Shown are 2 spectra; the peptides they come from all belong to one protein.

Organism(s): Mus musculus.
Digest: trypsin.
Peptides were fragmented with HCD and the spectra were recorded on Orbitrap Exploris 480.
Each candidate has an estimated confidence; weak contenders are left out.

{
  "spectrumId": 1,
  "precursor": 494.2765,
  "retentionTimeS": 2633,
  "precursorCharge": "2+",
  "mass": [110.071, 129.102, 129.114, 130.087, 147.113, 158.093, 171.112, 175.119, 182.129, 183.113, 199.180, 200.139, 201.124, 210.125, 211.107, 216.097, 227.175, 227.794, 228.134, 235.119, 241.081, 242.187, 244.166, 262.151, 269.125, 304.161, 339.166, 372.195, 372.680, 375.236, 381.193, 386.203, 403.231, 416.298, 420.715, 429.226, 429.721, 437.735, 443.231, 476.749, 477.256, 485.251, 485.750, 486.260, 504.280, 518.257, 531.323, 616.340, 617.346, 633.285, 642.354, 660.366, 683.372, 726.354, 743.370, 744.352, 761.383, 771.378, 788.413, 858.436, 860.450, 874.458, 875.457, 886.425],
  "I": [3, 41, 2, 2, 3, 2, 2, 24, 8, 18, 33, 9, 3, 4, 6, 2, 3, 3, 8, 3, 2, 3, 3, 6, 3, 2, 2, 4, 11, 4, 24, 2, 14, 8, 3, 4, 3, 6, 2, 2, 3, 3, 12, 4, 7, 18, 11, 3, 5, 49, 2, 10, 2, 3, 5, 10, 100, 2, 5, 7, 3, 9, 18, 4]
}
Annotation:
Imm-R: 129.114
y(1)-NH3+: 158.093
y(1)+: 175.119
a(2)+: 199.180
b(2)+: 227.175
int. IK: 242.187
y(2)+: 304.161
y(6)-NH3++: 372.680
y(6)++: 381.193
y(3)-NH3+: 386.203
y(3)+: 403.231
y(7)-NH3++: 429.226
y(7)++: 437.735
y(4)+: 518.257
y(5)+: 633.285
y(6)-H2O+: 743.370
y(6)-NH3+: 744.352
y(6)+: 761.383
y(7)+: 874.458
Proposed peptide: LIKDDVER
Match confidence: very strong

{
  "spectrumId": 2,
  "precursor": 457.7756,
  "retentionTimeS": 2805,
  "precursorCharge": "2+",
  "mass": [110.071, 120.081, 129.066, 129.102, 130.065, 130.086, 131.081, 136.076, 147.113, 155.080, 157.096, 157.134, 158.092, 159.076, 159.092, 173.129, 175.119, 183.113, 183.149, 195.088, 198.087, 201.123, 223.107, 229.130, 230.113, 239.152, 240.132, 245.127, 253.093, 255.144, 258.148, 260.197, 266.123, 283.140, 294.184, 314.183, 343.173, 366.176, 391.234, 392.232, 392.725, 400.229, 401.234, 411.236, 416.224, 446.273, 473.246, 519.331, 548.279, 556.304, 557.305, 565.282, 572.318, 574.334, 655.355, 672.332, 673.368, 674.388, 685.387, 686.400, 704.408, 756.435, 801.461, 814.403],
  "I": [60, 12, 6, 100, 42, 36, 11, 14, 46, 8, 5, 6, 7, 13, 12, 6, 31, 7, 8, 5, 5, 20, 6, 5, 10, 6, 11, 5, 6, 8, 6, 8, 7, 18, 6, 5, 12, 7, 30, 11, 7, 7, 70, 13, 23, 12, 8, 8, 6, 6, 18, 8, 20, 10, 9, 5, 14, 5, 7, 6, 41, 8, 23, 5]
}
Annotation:
Imm-F: 120.081
y(1)-H2O+: 129.102
y(1)-NH3+: 130.086
y(1)+: 147.113
a(2)+: 183.149
int. PGQ: 283.140
y(2)+: 294.184
int. GQK: 314.183
y(3)+: 391.234
y(7)-NH3++: 392.725
y(7)++: 401.234
int. PGQK: 411.236
y(4)+: 519.331
int. PGQKPF: 655.355
y(6)+: 704.408
y(7)+: 801.461
Proposed peptide: LPGQKPFK
Match confidence: very strong

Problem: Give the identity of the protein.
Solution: Pyridoxal-dependent decarboxylase domain-containing protein 1 (Pdxdc1, Q99K01).

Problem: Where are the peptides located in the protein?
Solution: LIKDDVER (224-231), LPGQKPFK (701-708).

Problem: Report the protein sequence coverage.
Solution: Sequence coverage: 16/787 residues, 2%.